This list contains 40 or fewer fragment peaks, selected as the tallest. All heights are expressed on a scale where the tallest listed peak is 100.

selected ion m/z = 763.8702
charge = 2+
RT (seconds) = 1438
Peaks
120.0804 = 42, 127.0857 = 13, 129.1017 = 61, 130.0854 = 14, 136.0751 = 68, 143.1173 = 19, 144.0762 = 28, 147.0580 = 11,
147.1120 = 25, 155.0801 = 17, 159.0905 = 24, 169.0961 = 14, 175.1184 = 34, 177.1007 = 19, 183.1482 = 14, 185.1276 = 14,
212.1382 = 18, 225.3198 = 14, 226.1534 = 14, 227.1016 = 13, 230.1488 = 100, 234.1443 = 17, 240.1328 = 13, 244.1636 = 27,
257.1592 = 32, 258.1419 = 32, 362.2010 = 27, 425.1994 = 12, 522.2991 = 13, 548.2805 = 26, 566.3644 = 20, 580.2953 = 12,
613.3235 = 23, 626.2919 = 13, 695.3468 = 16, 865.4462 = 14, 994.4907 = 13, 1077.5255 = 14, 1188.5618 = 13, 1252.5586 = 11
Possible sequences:
#1 [Carbamidomethyl]-SIQM[Oxidation]EGLFWGASK [0.70]
Interpreted peaks:
y1: 147.1120
y2: 234.1443
y4: 362.2010
y5: 548.2805
y6: 695.3468
y8: 865.4462
y9: 994.4907
b2: 258.1419
y1-H2O: 129.1017
y1-NH3: 130.0854
y10-CH4SO: 1077.5255
y11-NH3: 1252.5586
y11-H2O²⁺: 626.2919
b2-H2O: 240.1328
a2: 230.1488
immonium F: 120.0804
immonium W: 159.0905

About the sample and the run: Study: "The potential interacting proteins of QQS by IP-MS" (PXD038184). This one is from Arabidopsis thaliana. Recorded for this sample: material: anthers; time: flower stage 12-15; extract: immunoprecipitate. Enzymatic digestion was performed using trypsin. Fragmentation by HCD; spectra measured on LTQ.